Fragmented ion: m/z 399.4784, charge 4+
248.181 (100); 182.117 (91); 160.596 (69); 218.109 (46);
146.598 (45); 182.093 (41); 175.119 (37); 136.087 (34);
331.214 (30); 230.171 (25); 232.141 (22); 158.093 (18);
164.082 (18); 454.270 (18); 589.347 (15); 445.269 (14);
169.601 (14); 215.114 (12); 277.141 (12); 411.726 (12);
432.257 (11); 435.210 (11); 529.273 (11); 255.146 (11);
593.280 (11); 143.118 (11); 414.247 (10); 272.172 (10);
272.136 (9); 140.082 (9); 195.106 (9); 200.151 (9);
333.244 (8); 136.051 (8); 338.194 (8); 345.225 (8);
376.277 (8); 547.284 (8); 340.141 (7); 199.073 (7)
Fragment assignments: 376.277 = y1, 331.214 = y3++, 445.269 = y5++, 593.280 = b3, 230.171 = whole tag
Call: (+229.16)-SM(+15.99)ELLDERK(+229.16)
Estimated confidence: uncertain, 60%
Other candidates: (+229.16)-RPSRHDNSAIGR - outside chance, 10%
Different peptides fit this precursor.

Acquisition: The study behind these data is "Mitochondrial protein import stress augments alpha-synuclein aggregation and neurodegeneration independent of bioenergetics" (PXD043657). In terms of species, the sample is from Mus musculus. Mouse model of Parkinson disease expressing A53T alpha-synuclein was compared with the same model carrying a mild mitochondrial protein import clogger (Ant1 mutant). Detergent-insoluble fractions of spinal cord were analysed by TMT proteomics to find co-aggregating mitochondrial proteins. Digestion protease: trypsin. Spectra from Orbitrap Fusion Lumos.